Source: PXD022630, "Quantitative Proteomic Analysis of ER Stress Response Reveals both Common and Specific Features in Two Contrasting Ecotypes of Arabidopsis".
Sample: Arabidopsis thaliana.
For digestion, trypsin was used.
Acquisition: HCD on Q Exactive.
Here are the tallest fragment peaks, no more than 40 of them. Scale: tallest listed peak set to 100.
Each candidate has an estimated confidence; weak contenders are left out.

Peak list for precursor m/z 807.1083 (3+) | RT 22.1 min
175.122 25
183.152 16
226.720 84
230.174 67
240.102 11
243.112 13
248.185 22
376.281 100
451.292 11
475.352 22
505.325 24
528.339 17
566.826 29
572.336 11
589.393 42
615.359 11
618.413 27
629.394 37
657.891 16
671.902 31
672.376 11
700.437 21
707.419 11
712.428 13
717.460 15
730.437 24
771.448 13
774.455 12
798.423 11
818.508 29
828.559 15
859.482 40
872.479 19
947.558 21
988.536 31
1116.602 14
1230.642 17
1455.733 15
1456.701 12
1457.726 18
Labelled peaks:
y1 376.281
y2 475.352
y3 589.393
y4 717.460
y5 818.508
y6 947.558
b3 528.339
b4 629.394
b5 730.437
b6 859.482
b7 988.536
b8 1116.602
b9 1230.642
y4-NH3 700.437
b5-H2O 712.428
b11-NH3 1455.733
int. QN 243.112
intact tag 230.174
Possible identities:
1. (tmt)-ANLTTEEQNLEETQNVK(tmt) | confident
Mods: a TMT 6/10/11-plex tag on the N-terminus and a TMT 6/10/11-plex tag on K17
Elemental formula: C96[13C]8H173N25[15N]2O38
Calculated mass: 2418.2644 Da
Precursor mass error: +16.0 ppm
Explained intensity: 55%
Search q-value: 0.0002
Precursor neutral mass: 2418.303 Da